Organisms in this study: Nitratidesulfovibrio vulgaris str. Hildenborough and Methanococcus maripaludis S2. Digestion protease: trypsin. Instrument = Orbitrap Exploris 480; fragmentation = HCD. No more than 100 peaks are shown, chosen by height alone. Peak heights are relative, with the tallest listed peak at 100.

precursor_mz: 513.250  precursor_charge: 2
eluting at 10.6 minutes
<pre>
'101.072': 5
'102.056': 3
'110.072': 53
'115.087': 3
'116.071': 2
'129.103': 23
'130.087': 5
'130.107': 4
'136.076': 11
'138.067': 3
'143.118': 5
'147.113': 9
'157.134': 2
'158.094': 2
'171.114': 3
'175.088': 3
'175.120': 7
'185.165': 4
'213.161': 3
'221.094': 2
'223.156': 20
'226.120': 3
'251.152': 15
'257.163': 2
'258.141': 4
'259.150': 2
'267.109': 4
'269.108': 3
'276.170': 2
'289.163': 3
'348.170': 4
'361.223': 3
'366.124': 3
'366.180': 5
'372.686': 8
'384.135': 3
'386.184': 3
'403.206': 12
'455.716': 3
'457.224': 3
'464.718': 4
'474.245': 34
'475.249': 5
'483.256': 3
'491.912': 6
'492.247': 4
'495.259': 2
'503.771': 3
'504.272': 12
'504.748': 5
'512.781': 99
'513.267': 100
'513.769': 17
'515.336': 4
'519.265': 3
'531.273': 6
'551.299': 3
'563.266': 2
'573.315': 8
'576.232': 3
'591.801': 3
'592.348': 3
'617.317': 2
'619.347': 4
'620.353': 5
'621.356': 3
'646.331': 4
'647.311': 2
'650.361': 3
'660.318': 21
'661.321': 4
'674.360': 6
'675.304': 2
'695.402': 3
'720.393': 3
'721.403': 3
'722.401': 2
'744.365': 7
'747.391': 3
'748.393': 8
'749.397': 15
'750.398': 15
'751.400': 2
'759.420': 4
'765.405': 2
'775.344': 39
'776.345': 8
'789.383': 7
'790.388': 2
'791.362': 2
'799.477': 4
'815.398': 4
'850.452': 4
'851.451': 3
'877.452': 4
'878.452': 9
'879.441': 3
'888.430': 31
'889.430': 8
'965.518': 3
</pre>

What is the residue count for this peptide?
8 residues.

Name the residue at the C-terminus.
The residue is proline (P).

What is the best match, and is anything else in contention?
HLDEMRQP, probability 99%

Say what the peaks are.
513.267 y4-H2O
110.072 immonium H
775.344 y6
888.430 y7
660.318 y5
223.156 a2
251.152 b2
889.430 y7 iso1
776.345 y6 iso1
531.273 y4
366.180 b3
101.072 immonium Q
661.321 y5 iso1
348.170 b3-H2O
455.716 b7^2+
226.120 y2-H2O
102.056 immonium E
116.071 y1
Likely co-fragmented peptide: VAHDKVVDTVANGGR (3+), giving b2 171.114, y1 175.120, y3 289.163, y4 403.206, y5 474.245, b5 551.299, y6 573.315, b6 650.361, y7 674.360